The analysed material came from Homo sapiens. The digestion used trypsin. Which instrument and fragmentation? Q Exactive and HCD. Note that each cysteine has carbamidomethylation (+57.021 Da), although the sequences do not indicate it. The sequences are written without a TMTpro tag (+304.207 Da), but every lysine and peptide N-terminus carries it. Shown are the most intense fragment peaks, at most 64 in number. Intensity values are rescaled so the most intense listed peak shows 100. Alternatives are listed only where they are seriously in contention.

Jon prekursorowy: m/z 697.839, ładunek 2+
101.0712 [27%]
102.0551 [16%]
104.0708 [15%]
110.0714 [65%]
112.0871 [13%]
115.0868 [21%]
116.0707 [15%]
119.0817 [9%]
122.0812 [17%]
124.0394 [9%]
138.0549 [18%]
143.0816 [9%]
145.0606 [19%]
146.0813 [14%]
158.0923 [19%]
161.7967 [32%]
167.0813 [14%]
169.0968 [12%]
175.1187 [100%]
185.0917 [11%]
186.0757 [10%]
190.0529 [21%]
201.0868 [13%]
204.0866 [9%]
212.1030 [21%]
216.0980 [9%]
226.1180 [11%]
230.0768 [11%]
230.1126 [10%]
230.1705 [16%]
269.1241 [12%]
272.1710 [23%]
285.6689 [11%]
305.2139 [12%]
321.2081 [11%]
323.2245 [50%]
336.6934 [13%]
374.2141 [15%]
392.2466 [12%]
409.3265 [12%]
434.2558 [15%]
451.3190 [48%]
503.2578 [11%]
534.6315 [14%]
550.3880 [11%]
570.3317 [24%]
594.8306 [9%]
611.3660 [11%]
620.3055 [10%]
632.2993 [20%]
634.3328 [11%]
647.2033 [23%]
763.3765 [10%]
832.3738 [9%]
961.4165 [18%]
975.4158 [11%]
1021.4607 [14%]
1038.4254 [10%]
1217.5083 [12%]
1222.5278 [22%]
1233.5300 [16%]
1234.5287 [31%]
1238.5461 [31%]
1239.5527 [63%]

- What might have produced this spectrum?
  EEAEEEAQR (confidence 99%)

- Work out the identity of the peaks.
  [(101.0712, "Q immonium"), (102.0551, "E immonium"), (112.0871, "R-NH3 immonium"), (158.0923, "y1-NH3"), (175.1187, "y1"), (305.2139, "whole tag"), (374.2141, "y3"), (434.2558, "b1"), (503.2578, "y4"), (632.2993, "y5"), (634.3328, "b3"), (763.3765, "b4"), (832.3738, "y7"), (961.4165, "y8"), (1021.4607, "b6")]

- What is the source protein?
  Myosin-9 (MYH9, P35579), residues 1880 to 1888.

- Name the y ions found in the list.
  y1, y3, y4, y5, y7 and y8.